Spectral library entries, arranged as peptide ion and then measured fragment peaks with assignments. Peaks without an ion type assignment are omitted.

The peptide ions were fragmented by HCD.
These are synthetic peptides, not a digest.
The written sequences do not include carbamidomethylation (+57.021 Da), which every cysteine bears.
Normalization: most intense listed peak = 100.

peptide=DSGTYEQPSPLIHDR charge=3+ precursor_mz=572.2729
136.076 15 Imm-Y
157.096 8 int PS-28
175.071 45 a2
175.119 12 y1
185.055 11 b2-18
185.093 8 int PS
203.066 33 b2
240.097 9 int EQ-18
242.077 21 b3-18
258.109 15 int EQ
260.088 11 b3
265.118 11 int TY
293.113 17 int YE
333.141 7 a4
343.124 19 b4-18
361.134 22 b4
375.716 53 y6(2+)
419.233 11 y7(2+)
421.172 17 int YEQ
427.205 27 y3
451.183 10 int GTYE
458.756 8 y8-18(2+)
467.759 82 y8(2+)
506.189 12 b5-18
522.783 36 y9-18(2+)
523.278 64 y9-17(2+)
531.786 14 y9(2+)
540.291 21 y4
566.270 36 precursor-18(3+)
587.301 26 y10-18(2+)
596.308 27 y10(2+)
635.226 8 b6-18
677.841 66 y11(2+)
719.360 10 y12-18(2+)
728.367 21 y12(2+)
747.871 11 y13-18(2+)
748.372 11 y13-18(2+) M+1
750.426 93 y6
756.876 61 y13(2+)
763.290 15 b7-18
781.302 8 b7
837.459 12 y7
934.511 100 y8
1062.563 7 y9
Match confidence: 0.99

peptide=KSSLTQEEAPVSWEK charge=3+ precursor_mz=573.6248
129.102 6 y1-18
147.113 2 y1
169.134 4 int PV-28
197.128 3 int PV
230.114 3 int TQ
241.081 4 int EE-18
250.146 2 b5-18(2+)
258.108 3 int QE
259.092 6 int EE
276.156 2 y2
284.159 2 int PVS
312.119 1 int EEA-18
314.177 5 b6-18(2+)
323.182 2 b6(2+)
330.129 2 int EEA
359.155 2 int TQE
373.198 72 y6(2+)
378.698 2 b7-18(2+)
379.192 2 b7-17(2+)
387.151 2 int QEE
387.703 7 b7(2+)
398.241 2 b4-18
408.717 8 y7(2+)
416.250 9 b4
443.219 4 b8-18(2+)
452.225 14 b8(2+)
462.235 4 y3
478.740 3 b9-18(2+)
479.235 2 b9-17(2+)
487.744 5 b9(2+)
488.198 1 int TQEE
499.289 6 b5-18
517.300 7 b5
549.267 19 y4
592.784 2 y10-18(2+)
599.281 3 int PVSWE
627.350 2 b6-18
645.357 14 b6
648.335 11 y5
727.376 2 y6-18
745.388 100 y6
756.383 2 b7-18
757.376 3 b7-17
774.399 20 b7
816.426 22 y7
885.435 2 b8-18
886.417 3 b8-17
903.442 29 b8
945.468 10 y8
956.470 3 b9-18
974.479 20 b9
1074.512 6 y9
Match confidence: 0.99

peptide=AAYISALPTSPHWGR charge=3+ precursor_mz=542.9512
115.087 6 a2
136.076 42 Imm-Y
143.081 8 b2
157.134 2 int AL-28
159.077 4 int SA
185.129 1 int AL
199.107 2 int PT
201.123 2 int IS
207.113 1 int AY-28
232.140 3 y2
235.107 2 int AY
249.160 21 int YI-28
254.150 4 int ISA-18
272.160 13 int ISA
277.154 8 int YI
306.144 36 b3
326.671 1 y5(2+)
364.186 2 int YIS
370.181 2 y6(2+)
385.244 3 int ISAL
391.234 6 a4
418.218 4 y3
419.228 5 b4
435.224 4 int AYIS
441.239 2 y12(3+)
460.230 4 y8-18(2+)
469.235 100 y8(2+)
495.594 3 y13(3+)
506.261 2 b5
516.774 2 y9-18(2+)
525.777 25 y9(2+)
561.296 10 y10(2+)
577.296 2 b6
595.805 3 y11-18(2+)
604.812 65 y11(2+)
652.333 12 y5
661.354 17 y12(2+)
739.362 5 y6
742.887 5 y13(2+)
840.410 4 y7
937.463 49 y8
1050.551 2 y9
Match confidence: 0.99

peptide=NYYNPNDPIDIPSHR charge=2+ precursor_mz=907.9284
136.075 27 Imm-Y
175.119 30 y1
250.120 54 a2
278.113 42 b2
327.130 29 int PND
423.162 12 b3-18
424.149 14 b3-17
441.173 53 b3
496.260 87 y4
609.346 62 y5
630.815 24 y11(2+)
934.511 100 y8
1260.630 75 y11
1374.672 17 y12
Match confidence: 0.99